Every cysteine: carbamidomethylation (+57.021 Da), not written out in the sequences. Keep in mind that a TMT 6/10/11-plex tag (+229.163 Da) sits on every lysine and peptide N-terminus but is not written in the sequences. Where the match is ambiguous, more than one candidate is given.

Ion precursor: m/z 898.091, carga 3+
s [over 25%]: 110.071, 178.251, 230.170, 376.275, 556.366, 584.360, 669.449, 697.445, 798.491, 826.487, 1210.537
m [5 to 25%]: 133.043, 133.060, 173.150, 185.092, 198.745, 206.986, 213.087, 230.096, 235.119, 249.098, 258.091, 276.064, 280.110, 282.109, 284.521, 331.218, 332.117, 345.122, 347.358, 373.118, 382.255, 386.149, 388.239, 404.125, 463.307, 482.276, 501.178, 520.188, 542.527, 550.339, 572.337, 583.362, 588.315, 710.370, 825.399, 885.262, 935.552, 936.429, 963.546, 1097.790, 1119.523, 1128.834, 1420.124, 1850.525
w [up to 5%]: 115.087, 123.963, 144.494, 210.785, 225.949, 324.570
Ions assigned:
376.275,y1 +K
463.307,y2 +S
550.339,y3 +S
710.370,y4 +C
825.399,y5 +D
1210.537,y8 +PCQ
331.218,b1 +T
388.239,b2 +G
584.360,b4 +PV
697.445,b5 +L
826.487,b6 +E
963.546,b7 +H
482.276,b7++
588.315,b9++ +PD
936.429,y6-NH3
556.366,a4
669.449,a5
798.491,a6
935.552,a7
185.092,internal-PD-CO
213.087,internal-PD
230.096,internal-PC-CO
235.119,internal-HP
258.091,internal-PC
276.064,internal-DC
373.118,internal-PDC
386.149,internal-PCQ
404.125,internal-CQD
501.178,internal-PCQD
520.188,internal-PDCF
110.071,imm. H
133.043,imm. C(cam)
230.170,whole tag
Proposed sequence: TGPVLEHPDCFPCQDCSSK (99%)
Formula: C108[13C]8H180N28[15N]2O37S3; Explained intensity: 82%; Bond coverage: 13 of 18; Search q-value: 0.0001; Source protein: Hepatocyte growth factor receptor (MET, P08581); Residues: 86-104; Precursor neutral mass: 2691.251 Da; Stretches of unproven order: P3-V4, P8-D9, C10-F11, P12-Q14

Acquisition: The sample was taken from Homo sapiens. The sample: material: secretome (cell culture supernatant). Cleavage enzyme: trypsin. Instrument | Q Exactive.